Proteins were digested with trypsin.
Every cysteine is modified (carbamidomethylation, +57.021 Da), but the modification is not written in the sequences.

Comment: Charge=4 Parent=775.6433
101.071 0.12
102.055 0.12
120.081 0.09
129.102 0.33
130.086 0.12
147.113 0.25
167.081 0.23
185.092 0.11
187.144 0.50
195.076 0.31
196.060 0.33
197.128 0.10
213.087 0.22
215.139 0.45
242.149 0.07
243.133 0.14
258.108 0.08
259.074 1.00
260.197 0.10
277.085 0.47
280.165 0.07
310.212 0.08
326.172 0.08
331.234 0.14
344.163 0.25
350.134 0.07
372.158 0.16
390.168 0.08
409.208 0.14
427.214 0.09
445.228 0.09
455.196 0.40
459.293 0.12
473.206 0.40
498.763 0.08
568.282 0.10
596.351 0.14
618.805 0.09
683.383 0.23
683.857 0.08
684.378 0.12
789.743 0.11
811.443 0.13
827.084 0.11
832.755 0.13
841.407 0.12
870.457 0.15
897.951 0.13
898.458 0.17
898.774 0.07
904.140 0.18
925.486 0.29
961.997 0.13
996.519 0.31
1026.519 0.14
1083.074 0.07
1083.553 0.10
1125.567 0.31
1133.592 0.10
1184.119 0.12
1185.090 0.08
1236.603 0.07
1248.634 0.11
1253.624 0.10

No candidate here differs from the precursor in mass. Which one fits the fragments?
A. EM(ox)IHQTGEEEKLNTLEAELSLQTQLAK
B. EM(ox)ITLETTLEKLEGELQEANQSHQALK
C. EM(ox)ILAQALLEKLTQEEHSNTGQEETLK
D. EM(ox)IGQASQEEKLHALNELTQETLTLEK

B - EM(ox)ITLETTLEKLEGELQEANQSHQALK. Matched b and y ions by option: 6 for A, 27 for B, 5 for C and 8 for D.

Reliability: 0.99
Interpreted peaks: 259.074: b2-H2O+, 187.144: IT-CO internal, 277.085: b2+, 215.139: IT internal, 473.206: b4-H2O+, 129.102: y1-H2O+, 996.519: y9+, 1125.567: y10+, 925.486: y8+, 147.113: y1+, 683.383: y6+, 213.087: b2-CH4SO+, 904.140: y24+++, 898.458: y16++ 13C, 372.158: b3-H2O+, 870.457: y23+++, 1026.519: y18++, 243.133: LE internal, 331.234: y3+, 596.351: y5+, 832.755: y22+++, 897.951: y16++, 961.997: y17++, 811.443: y7+, 459.293: y4+, 102.055: a1+, 841.407: y15++, 1184.119: y21++, 130.086: y1-NH3+, 101.071: Imm-Q, 1248.634: y22++, 789.743: y21+++, 260.197: y2+, 1253.624: y11+, 1133.592: y20++, 197.128: IT-H2O internal, 445.228: TLET internal, 618.805: y11-NH3++, 498.763: y9++, 390.168: b3+, 258.108: QE internal, 683.857: y12++, 326.172: b3-CH4SO+, 242.149: LQ internal, 1236.603: y11-NH3+, 1083.074: y19++